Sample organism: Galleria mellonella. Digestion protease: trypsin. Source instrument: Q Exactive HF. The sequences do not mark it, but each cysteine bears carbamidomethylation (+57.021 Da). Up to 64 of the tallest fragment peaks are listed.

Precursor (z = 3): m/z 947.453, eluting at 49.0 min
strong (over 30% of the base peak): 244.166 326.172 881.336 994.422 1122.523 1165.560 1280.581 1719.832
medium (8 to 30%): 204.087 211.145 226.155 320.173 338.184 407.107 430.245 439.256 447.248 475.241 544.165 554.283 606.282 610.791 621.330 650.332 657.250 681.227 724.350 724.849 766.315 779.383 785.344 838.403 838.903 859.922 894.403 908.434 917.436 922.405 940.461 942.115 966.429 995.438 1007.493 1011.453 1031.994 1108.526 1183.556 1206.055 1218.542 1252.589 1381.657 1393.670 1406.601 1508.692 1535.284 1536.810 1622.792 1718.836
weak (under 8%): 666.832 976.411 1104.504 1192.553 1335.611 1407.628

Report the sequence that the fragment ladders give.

The neutral mass of the precursor (m/z 947.453, 3+) is 2839.337 Da.

Reading from the C-terminal end, the y series starts at water plus a proton (19.018):
y2 244.166: +225.148 = a gap that fits K + P (order open)
y3 430.245: +186.079 = W
y5 650.332: +220.087 = a gap that fits G + Y (order open)
y6 779.383: +129.051 = E
y7 894.403: +115.020 = D
y8 1007.493: +113.090 = L/I
y9 1108.526: +101.033 = T
y10 1165.560: +57.034 = G
y11 1280.581: +115.021 = D
y12 1393.670: +113.089 = L/I
y13 1508.692: +115.022 = D
y15 1718.836: +210.144 = a gap that fits L/I + P (order open)
From the last y ion to the whole peptide (MH+): 1121.51 = a stretch of undetermined residues

From a start of one proton (1.007), the b ions read from the N-terminal end:
b 338.184: +337.177 = a stretch of undetermined residues
b 475.241: +137.057 = H
b 606.282: +131.041 = M
b 766.315: +160.033 = C(+57.02)
b 881.336: +115.021 = D
b 994.422: +113.086 = L/I
b 1122.523: +128.101 = K

These steps get as far as {337.177}HMCDLK{210.144}DLDGTLDE{220.087}W{225.148}, leaving the gaps open. Each L may be isoleucine.

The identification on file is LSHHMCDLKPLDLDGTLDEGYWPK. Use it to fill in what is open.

- LSH: calculated 337.175, observed 337.177
- PL: calculated 210.137, observed 210.144
- GY: calculated 220.085, observed 220.087
- PK: calculated 225.148, observed 225.148
Calculated mass 2839.331 Da; observed 2839.337 Da.

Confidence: 0.99
Ion assignments:
y2: 244.166
b7: 881.336
b8: 994.422
int. PLD: 326.172
y10: 1165.560
b9: 1122.523
y11: 1280.581
y15 M+1: 1719.832
b4: 475.241
b3: 338.184
y3: 430.245
y15^2: 859.922
y6: 779.383
int. PLDLD: 554.283
y7: 894.403
y12: 1393.670
b5: 606.282
y15: 1718.836
y13: 1508.692
b3-H2O: 320.173
int. HMCD: 544.165
y8: 1007.493
y2-H2O: 226.155
y5: 650.332
a4: 447.248
a8: 966.429
b12^2 M+1: 724.849
b6: 766.315
b12^2: 724.350
int. PLDL: 439.256
b14^2 M+1: 838.903
y20^2: 1183.556
b14^2: 838.403
int. PL: 211.145
b16^2: 917.436
int. MCD: 407.107
y9: 1108.526
b16-H2O^2: 908.434
b21^2: 1206.055
b9-H2O: 1104.504
b11^2: 666.832
b8-H2O: 976.411